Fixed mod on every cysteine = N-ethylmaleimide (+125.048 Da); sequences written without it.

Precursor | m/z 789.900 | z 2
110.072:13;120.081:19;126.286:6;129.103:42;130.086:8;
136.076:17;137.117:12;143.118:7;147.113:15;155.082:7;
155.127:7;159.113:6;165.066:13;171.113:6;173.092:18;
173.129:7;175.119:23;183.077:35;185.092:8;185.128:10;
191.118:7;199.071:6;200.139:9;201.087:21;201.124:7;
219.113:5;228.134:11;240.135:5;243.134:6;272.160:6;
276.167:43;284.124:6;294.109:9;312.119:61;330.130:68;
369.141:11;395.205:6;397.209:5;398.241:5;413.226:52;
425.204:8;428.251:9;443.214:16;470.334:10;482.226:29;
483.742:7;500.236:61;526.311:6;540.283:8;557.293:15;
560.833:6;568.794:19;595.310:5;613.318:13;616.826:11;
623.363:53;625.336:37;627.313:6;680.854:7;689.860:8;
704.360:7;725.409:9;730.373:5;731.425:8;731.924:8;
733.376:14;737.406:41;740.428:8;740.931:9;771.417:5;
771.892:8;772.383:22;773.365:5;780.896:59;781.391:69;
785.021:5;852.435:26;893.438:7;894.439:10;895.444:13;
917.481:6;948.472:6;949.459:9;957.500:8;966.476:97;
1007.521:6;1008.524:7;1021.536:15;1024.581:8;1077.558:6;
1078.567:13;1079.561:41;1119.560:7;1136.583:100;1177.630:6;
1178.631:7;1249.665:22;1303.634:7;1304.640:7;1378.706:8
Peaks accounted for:
y1 +R: 175.12
y2 +T: 276.17
y3 +H: 413.23
y4 +I: 526.31
y5 +P: 623.36
y6 +N: 737.41
y7 +D: 852.44
y8 +N: 966.48
y8 2+: 483.74
y9 +I: 1079.56
y9 2+: 540.28
y10 +G: 1136.58
y10 2+: 568.79
y11 +L: 1249.67
y11 2+: 625.34
y12 +E: 1378.71
y12 2+: 689.86
y13 2+ +S: 733.38
b2 +(+42.01)-AS: 201.09
b3 +E: 330.13
b4 +L: 443.21
b5 +G: 500.24
b6 +I: 613.32
b12: 1303.63
y8-H2O: 948.47
y8-NH3: 949.46
y10-NH3: 1119.56
y11-NH3 2+: 616.83
y12-H2O 2+: 680.85
b2-H2O: 183.08
b3-H2O: 312.12
b4-H2O: 425.20
b5-H2O: 482.23
b6-H2O: 595.31
a2: 173.09
precursor-H2O 2+: 780.90
precursor-NH3 2+: 781.39
LG-CO internal: 143.12
LG internal: 171.11
IN-CO internal: 200.14
IN internal: 228.13
EL internal: 243.13
LGIN internal: 398.24
imm H: 110.07
b12 isotope: 1304.64
Plausible peptides: {"(+42.01)-ASELGINDNPIHTR": "85%"}
Formula: C66H107N21O24
Calculated monoisotopic mass: 1577.7798 Da
Intensity explained: 70%
Cleavages seen: 13 of 13
Species: Drosophila melanogaster
Neutral mass: 1577.785 Da
Residues the ladder does not order: none

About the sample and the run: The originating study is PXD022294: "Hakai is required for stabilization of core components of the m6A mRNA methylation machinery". Biological source: Drosophila melanogaster. Sample conditions: strain: S2R+; material: cells; silac mix: Hakai knockdown (heavy) vs lacZ control knockdown (light), forward. The digest was prepared with trypsin. Run on Q Exactive Plus, fragmented with HCD.